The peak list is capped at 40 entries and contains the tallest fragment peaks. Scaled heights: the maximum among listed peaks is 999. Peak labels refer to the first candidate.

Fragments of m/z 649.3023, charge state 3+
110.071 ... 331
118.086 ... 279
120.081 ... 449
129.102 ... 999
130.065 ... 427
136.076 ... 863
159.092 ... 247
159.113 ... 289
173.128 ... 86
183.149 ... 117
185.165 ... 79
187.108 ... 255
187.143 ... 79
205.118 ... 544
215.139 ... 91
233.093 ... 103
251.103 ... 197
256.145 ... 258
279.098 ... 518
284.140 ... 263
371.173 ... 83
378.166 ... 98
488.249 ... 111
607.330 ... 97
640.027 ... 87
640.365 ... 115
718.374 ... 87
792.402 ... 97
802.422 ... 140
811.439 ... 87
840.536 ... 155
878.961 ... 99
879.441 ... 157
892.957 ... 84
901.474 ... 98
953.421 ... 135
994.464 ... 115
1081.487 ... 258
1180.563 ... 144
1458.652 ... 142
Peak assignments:
m/z 110.071: imm H
m/z 118.086: y1
m/z 136.076: imm Y
m/z 159.092: imm W
m/z 187.108: y2-H2O
m/z 205.118: y2
m/z 251.103: a2
m/z 256.145: int. PW-CO
m/z 279.098: b2
m/z 284.140: int. PW
m/z 371.173: int. PWS
m/z 378.166: b3
m/z 488.249: y4
m/z 1458.652: b13
Peptide call: YDVSDSGQLEHVQPWSV (confidence 90%)
PTMs: none
Molecular formula: C86H124N22O30
Calculated monoisotopic mass: 1944.8854 Da
Precursor mass error: -0.2 ppm
Intensity explained: 47%
Bonds covered: 5 of 16
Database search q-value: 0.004
Source protein: ATP-dependent 6-phosphofructokinase, platelet type (PFKP, Q01813)
Protein positions: 768-784
Taxon: Homo sapiens
Precursor neutral mass: 1944.885 Da
Residues the ladder does not order: Y1-D2, S4-Q13, P14-W15

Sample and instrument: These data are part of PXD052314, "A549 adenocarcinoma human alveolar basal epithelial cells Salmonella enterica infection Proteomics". The study covers Escherichia coli and Homo sapiens. Note that the peptides were measured with no protease digestion. These are HCD spectra acquired on Orbitrap Exploris 480.